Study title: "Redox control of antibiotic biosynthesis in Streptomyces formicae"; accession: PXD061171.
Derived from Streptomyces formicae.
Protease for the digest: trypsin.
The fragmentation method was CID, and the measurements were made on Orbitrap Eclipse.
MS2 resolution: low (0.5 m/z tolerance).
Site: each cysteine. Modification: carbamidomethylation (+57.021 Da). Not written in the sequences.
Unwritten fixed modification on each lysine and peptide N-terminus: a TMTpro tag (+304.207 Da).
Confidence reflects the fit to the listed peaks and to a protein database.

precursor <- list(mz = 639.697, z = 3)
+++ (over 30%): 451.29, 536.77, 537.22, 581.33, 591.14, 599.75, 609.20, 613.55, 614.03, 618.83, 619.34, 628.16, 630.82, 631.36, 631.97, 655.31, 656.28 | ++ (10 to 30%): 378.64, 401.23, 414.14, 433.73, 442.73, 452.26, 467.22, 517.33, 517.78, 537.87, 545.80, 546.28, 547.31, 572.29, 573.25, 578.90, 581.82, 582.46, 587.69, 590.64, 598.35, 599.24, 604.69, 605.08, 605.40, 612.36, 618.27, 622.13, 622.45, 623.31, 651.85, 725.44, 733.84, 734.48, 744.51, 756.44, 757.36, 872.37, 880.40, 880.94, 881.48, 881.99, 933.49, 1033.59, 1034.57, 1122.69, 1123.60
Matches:
  VIVQGMTGATGM[Oxidation]K, high, 99%
Modifications: oxidation on M12
Calculated monoisotopic mass: 1916.0720 Da
Bond coverage: 7 of 12
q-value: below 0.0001
Source protein: Succinate--CoA ligase [ADP-forming] subunit alpha (sucD, A0A291QEC2)
Protein positions: 11-23
Protein's organism: Streptomyces formicae
Stretches of unproven order: V1-Q4, G5-T7
Peak labels:
655.31  y(3)
451.29  y(1)
536.77  b(8)-H2O(2+)
581.33  b(9)(2+)
598.35  y(2)
756.44  y(4)
442.73  y(6)(2+)
733.84  b(12)(2+)
517.33  b(2) or b(7)(2+)
545.80  b(8)(2+)
452.26  y(1) iso1
744.51  b(4)
587.69  y(9)(2+)
1033.59  b(7)